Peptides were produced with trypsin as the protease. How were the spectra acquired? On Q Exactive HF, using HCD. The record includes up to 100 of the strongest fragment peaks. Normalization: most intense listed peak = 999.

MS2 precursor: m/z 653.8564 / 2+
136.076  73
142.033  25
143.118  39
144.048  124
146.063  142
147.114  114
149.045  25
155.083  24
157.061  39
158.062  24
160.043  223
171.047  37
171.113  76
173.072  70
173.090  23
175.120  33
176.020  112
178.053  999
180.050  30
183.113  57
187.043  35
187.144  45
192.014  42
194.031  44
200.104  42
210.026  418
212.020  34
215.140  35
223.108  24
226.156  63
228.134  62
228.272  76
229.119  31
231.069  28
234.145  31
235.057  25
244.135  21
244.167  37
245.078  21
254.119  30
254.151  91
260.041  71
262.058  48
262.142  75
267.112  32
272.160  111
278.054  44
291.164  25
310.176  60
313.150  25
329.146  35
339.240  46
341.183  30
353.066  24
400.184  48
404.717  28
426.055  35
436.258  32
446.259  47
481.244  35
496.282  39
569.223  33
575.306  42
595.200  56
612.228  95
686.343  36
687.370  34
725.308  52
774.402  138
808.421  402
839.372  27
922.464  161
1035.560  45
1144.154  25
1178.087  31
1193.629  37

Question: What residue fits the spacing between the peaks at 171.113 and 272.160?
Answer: Spacing 101.047 -> threonine (T), residue mass 101.048.

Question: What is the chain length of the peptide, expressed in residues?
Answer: It contains 12 residues.

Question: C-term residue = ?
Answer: Lysine (K)

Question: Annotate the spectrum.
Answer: {"136.076": "imm. Y", "143.118": "a2", "147.114": "y1", "171.113": "b2", "244.167": "a3", "254.151": "b3-H2O", "272.160": "b3", "310.176": "y2", "313.150": "internal PSQ", "400.184": "internal PSQS", "404.717": "y7^2", "496.282": "y4", "808.421": "y7", "922.464": "y8", "1035.560": "y9", "1193.629": "y11"}

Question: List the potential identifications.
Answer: LGTLNPSQSVYK (confident)

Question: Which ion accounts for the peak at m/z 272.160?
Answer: The identity of the m/z 272.160 peak is b3: the first 3 residues (LGT), charge 1+.

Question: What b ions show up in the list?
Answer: b2 and b3.

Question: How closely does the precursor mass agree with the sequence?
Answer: +4.1 ppm, based on a calculated m/z of 653.8537.

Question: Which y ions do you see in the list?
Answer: y1, y2, y4, y7, y8, y9 and y11.